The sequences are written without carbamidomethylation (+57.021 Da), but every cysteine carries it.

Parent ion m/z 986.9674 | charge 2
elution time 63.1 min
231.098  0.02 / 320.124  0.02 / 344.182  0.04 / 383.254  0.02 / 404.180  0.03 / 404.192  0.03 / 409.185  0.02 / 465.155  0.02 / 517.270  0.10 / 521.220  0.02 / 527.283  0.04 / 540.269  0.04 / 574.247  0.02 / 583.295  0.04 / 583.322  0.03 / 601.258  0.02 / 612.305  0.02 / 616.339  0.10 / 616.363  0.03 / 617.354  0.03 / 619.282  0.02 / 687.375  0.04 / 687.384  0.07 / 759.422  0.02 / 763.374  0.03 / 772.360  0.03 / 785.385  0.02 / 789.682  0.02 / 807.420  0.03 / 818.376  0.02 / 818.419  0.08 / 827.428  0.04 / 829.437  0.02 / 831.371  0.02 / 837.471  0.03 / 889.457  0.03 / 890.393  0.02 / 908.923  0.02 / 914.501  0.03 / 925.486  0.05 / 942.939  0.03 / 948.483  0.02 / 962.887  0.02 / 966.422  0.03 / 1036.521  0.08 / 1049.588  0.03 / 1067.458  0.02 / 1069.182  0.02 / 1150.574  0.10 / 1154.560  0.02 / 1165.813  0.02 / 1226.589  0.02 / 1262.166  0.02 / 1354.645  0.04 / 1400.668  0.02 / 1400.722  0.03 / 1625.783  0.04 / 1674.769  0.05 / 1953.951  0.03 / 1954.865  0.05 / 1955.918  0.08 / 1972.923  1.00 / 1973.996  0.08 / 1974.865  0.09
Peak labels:
DGF internal: 320.124
y4: 404.192
FNF internal: 409.185
y5: 517.270
b6-H2O: 601.258
y6: 616.339
b6: 619.282
y7: 687.375
y8: 818.419
y9: 889.457
y10: 1036.521
b10-NH3: 1067.458
y11: 1150.574
y13: 1354.645
precursor: 1972.923
Ranking:
1) IGEDGFGFNFAMAVLN(+0.98)GGR, fairly confident
Monoisotopic mass: 1971.9149 Da; Explained intensity: 52%; Backbone bonds with an ion: 9 of 18; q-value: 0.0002; From protein: Cyclohex-1-ene-1-carbonyl-CoA dehydrogenase (D1632_13455, A0A3M7LAQ8); Protein positions: 225-243; Residues whose order the peaks leave open: I1-F6, G7-F8, N16-R19

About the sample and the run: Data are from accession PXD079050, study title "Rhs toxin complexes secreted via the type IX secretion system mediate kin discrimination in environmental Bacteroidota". Organism(s): Chryseobacterium nematophagum. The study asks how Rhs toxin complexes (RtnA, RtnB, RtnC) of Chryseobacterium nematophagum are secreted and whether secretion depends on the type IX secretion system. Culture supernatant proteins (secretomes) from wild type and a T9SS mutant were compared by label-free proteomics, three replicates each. Recorded for this sample: material: culture supernatant (secreted proteins); time: overnight culture; extract: TCA precipitation. Digest: trypsin. Instrument of acquisition: timsTOF HT.